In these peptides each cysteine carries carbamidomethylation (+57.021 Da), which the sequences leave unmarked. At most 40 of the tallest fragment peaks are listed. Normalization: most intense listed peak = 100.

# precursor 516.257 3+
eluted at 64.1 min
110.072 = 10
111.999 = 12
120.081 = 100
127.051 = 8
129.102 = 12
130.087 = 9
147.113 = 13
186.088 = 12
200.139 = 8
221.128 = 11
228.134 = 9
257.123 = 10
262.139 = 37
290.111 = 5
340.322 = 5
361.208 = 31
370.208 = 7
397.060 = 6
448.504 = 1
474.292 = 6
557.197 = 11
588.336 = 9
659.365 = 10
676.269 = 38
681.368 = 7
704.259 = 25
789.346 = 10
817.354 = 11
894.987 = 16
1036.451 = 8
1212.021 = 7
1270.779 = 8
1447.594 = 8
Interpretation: DGNFTFLAANIVDK plus a sodium ion in place of a proton (+21.982 Da), site not determined
How sure: probable
Neutral mass: 1545.749 Da
Marked peaks: y_1 = 147.113, y_2 = 262.139, y_3 = 361.208, y_4 = 474.292, y_5 = 588.336, y_6 = 659.365, b_5 = 557.197, b_6 = 704.259, b_7 = 817.354, y_1-H2O = 129.102, y_1-NH3 = 130.087, a_6 = 676.269, AN internal = 186.088, NI-CO internal = 200.139, NI internal = 228.134, AAN internal = 257.123, LAAN internal = 370.208, imm. F = 120.081

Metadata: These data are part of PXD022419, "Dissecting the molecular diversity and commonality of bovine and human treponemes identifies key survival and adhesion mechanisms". The sample: organism: Treponema pedis; material: cell pellet. Cleavage enzyme: trypsin. Instrument for these spectra: Q Exactive.